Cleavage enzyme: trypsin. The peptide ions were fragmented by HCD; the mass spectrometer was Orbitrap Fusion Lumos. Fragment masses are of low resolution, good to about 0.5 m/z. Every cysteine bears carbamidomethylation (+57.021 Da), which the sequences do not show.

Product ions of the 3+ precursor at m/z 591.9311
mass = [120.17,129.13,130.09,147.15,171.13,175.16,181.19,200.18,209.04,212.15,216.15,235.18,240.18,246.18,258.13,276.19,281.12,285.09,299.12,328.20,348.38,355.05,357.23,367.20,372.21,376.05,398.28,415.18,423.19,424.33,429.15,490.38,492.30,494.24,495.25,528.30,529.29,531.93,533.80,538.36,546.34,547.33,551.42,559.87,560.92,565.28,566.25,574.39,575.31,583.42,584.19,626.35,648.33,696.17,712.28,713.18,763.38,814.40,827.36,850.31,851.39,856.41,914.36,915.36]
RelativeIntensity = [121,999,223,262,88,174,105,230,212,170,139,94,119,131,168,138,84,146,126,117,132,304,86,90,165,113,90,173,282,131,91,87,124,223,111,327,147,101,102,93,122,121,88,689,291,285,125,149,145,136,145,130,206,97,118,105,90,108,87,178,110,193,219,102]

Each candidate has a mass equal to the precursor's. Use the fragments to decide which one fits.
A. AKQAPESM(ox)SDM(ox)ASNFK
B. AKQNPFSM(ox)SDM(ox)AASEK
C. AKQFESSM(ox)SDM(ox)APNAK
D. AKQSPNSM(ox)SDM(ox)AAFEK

D, peptide AKQSPNSM(ox)SDM(ox)AAFEK. The counts of b and y ions that match are 13 for A, 6 for B, 6 for C and 19 for D.

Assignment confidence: near certain
Peak labels:
147.15	y1
276.19	y2
423.19	y3
494.24	y4
565.28	y5
712.28	y6
827.36	y7
914.36	y8
200.18	b2
328.20	b3
415.18	b4
626.35	b6
531.93	b10²⁺
814.40	b15²⁺
129.13	y1-H2O
258.13	y2-H2O
120.17	F immonium
566.25	y5 isotope
915.36	y8 isotope